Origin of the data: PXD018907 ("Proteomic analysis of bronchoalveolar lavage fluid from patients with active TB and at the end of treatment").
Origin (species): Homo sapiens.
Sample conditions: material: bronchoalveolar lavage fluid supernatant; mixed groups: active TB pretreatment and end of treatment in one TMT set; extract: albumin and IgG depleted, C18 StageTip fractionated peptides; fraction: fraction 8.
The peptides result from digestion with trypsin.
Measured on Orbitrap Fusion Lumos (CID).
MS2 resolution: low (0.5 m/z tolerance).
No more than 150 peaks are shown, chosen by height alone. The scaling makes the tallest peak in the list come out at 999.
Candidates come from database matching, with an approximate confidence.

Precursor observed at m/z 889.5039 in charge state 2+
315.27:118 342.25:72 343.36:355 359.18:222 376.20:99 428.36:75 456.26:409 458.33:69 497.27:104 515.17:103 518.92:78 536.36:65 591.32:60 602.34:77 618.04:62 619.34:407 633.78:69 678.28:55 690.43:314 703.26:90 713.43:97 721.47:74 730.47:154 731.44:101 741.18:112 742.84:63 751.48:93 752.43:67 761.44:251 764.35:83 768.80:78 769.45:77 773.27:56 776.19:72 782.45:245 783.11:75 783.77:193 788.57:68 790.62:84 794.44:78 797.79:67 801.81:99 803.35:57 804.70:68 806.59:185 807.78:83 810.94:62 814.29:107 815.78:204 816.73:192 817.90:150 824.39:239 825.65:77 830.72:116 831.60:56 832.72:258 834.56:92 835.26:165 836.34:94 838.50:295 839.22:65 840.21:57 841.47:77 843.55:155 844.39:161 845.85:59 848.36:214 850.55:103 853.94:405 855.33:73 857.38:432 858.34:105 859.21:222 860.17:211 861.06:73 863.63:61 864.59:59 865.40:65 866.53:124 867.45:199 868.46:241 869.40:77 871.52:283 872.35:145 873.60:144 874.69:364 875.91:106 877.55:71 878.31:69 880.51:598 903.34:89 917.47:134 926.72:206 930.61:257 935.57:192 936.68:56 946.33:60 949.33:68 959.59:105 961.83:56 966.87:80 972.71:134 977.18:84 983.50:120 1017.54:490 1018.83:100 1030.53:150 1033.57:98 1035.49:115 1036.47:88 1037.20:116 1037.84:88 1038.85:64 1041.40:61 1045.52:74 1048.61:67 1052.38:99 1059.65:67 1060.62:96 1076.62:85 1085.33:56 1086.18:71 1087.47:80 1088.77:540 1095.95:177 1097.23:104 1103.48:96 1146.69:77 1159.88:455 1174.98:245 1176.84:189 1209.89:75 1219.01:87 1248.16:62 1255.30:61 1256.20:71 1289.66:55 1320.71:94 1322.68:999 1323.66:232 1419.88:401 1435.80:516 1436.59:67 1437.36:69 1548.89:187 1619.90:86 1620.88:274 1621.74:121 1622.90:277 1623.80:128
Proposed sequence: (+229.16)-LIYAASSLQSGVPSR
How sure: confident
Calculated mass: 1776.9937 Da; Precursor mass error: -0.2 ppm; Explained intensity: 38%; Bonds covered: 12 of 14; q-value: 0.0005; Observed mass: 1776.993 Da; Residues whose order the peaks leave open: P13-R15
Peaks accounted for: 315.27 -> a1, 342.25 -> y3-NH3, 343.36 -> b1, 359.18 -> y3, 428.36 -> a2, 456.26 -> b2, 458.33 -> y4, 497.27 -> y5-H2O, 515.17 -> y5, 591.32 -> a3, 602.34 -> y6, 619.34 -> b3, 690.43 -> b4, 713.43 -> y7-NH3, 730.47 -> y7, 761.44 -> b5, 843.55 -> y8, 848.36 -> b6, 880.51 -> parent-H2O 2+, 917.47 -> b7-H2O, 930.61 -> y9, 935.57 -> b7, 936.68 -> b7 isotope, 1017.54 -> y10, 1048.61 -> b8, 1088.77 -> y11, 1159.88 -> y12, 1176.84 -> b9, 1320.71 -> b11, 1322.68 -> y13, 1323.66 -> y13 isotope, 1419.88 -> b12, 1435.80 -> y14